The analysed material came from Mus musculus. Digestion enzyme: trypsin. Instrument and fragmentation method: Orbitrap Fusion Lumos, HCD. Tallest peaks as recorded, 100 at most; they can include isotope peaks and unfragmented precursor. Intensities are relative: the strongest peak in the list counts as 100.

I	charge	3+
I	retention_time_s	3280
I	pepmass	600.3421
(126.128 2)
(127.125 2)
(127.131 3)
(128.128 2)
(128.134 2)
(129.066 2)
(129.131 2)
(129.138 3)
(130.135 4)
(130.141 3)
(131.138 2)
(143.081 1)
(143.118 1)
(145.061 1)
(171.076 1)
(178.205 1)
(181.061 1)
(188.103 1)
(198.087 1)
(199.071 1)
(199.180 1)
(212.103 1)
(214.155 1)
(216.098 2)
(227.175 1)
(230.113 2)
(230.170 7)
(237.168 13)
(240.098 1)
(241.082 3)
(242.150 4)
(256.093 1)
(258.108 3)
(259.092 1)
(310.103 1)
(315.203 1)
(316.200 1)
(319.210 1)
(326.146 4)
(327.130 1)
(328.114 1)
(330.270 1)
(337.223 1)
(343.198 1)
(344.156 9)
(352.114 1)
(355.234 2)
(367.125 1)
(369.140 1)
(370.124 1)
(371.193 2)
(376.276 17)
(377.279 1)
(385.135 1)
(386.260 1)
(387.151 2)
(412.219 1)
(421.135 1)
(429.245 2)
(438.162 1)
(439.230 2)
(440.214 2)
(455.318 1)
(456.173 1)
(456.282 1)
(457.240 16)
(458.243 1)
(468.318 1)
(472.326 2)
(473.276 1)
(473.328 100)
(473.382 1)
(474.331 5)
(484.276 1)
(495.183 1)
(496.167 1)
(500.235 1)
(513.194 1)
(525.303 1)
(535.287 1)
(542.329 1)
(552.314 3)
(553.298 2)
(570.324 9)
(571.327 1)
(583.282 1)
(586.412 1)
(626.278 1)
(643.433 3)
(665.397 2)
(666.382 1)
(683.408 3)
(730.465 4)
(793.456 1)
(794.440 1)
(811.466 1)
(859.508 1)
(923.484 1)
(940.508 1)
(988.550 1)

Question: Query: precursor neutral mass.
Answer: Computed: 1798.004 Da. Method: (m/z − 1.00728) × 3.

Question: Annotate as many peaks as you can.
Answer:
126.128  tag reporter
127.125  tag reporter
127.131  tag reporter
128.128  tag reporter
128.134  tag reporter
129.131  tag reporter
129.138  tag reporter
130.135  tag reporter
130.141  tag reporter
131.138  tag reporter
145.061  internal SG
188.103  a2
198.087  b2-H2O
199.071  b2-NH3
199.180  internal II-CO
212.103  internal TQ-H2O
214.155  internal QI-CO
216.098  b2
227.175  internal II
230.113  internal TQ
230.170  intact tag
237.168  y2++
240.098  internal QE-H2O
241.082  internal EE-H2O
242.150  internal QI
258.108  internal QE
259.092  internal EE
326.146  b3-H2O
327.130  b3-NH3
343.198  internal TQI
344.156  b3
355.234  internal QII
369.140  internal QEE-H2O
371.193  internal IQE
376.276  y1
377.279  y1 isotope
387.151  internal QEE
429.245  a4
439.230  b4-H2O
440.214  b4-NH3
455.318  y2-H2O
456.282  internal TQII
457.240  b4
458.243  b4 isotope
468.318  internal QIII
473.328  y2
474.331  y2 isotope
484.276  internal IIQE
500.235  internal IQEE
542.329  a5
552.314  b5-H2O
553.298  b5-NH3
570.324  b5
571.327  b5 isotope
586.412  y3
643.433  y4
665.397  b6-H2O
666.382  b6-NH3
683.408  b6
730.465  y5
793.456  b7-H2O
794.440  b7-NH3
811.466  b7
859.508  y6
923.484  b8-NH3
940.508  b8
988.550  y7

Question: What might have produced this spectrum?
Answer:
1. NTQIIIQEESGIPK[+229.1629] - 99%

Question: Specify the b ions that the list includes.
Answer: b2, b3, b4, b5, b6, b7 and b8.

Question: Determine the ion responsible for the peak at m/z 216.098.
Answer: That peak, m/z 216.098, is b2: the first 2 residues (NT), charge 1+.